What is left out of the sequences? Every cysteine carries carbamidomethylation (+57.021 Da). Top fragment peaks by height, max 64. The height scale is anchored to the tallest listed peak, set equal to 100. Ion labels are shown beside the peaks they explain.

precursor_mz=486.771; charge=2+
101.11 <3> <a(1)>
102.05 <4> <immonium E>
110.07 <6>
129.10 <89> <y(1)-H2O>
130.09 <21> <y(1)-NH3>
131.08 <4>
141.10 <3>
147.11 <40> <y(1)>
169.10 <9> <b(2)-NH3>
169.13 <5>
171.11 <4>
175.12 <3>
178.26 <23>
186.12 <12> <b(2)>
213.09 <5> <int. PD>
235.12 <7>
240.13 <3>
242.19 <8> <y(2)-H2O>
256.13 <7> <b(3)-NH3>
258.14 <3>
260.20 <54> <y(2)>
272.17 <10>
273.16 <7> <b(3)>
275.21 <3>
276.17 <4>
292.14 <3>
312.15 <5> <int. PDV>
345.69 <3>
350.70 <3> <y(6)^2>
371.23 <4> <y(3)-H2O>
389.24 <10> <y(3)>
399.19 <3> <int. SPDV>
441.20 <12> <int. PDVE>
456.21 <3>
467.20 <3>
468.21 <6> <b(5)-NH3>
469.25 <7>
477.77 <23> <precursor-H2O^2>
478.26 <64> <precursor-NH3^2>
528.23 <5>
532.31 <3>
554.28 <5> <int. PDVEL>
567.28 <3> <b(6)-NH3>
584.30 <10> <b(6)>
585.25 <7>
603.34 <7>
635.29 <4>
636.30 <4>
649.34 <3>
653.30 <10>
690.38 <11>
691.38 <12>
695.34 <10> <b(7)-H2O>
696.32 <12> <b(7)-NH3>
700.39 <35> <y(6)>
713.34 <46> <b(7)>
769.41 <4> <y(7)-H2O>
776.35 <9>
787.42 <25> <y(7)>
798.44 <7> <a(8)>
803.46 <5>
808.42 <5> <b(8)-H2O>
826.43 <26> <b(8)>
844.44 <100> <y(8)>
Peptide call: KGSPDVELK, probability 0.99
Modified residues: none
Molecular formula: C42H73N11O15
Monoisotopic mass: 971.5288 Da
Bonds covered: 6 of 8
Observed mass: 971.527 Da
Residues whose order the peaks leave open: P4-V6
Likely co-fragmented peptide: PHSYPALSAEQKK/3 at m/z 485.92, with b(2) 235.12, y(2) 275.21, y(4) 532.31, y(5) 603.34, b(6) 653.30, y(6) 690.38, y(7) 803.46

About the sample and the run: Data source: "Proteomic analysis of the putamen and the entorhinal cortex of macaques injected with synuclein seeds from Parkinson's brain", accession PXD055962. Putamen and entorhinal cortex patches lysed in RIPA; 5 µg protein short SDS-PAGE, in-gel trypsin digestion, peptide extraction; label-free LC-MS/MS on Orbitrap Fusion Lumos. Sample conditions: organism: Papio (baboon). Digestion protease: trypsin. The instrument was Orbitrap Fusion Lumos, and the fragmentation method was HCD.